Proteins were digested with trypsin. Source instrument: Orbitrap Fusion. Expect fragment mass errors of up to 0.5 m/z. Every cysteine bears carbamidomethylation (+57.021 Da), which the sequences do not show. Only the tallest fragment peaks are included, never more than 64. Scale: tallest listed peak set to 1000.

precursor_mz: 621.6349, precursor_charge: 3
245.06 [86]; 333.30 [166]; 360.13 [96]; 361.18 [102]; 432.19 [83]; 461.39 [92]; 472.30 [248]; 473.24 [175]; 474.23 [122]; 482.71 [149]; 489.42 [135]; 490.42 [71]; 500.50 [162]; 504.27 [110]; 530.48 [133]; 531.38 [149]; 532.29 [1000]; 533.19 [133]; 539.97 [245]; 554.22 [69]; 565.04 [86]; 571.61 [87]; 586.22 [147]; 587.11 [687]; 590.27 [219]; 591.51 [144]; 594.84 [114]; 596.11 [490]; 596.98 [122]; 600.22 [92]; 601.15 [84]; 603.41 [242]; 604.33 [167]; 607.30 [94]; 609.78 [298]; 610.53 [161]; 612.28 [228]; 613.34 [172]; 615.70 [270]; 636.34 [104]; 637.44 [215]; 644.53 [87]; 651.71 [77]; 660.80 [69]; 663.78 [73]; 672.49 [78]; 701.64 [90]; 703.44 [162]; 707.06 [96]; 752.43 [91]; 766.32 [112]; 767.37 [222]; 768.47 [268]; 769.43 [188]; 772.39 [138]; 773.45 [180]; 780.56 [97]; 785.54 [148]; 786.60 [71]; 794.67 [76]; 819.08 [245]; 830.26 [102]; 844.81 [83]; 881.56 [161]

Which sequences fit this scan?
VSVEQEINTCLEQGTR (confidence 99%)

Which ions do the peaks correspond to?
333.30 y3, 461.39 y4, 590.27 y5, 703.44 y6, 482.71 y8^2, 539.97 y9^2, 596.11 y10^2, 660.80 y11^2, 672.49 b6, 637.44 b11^2, 794.67 b14^2, 768.47 b7-NH3, 785.54 b7 or b14-H2O^2

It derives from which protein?
GGDEF domain-containing protein (B2M23_16865, A0AAC9QWP2), residues 179 to 194.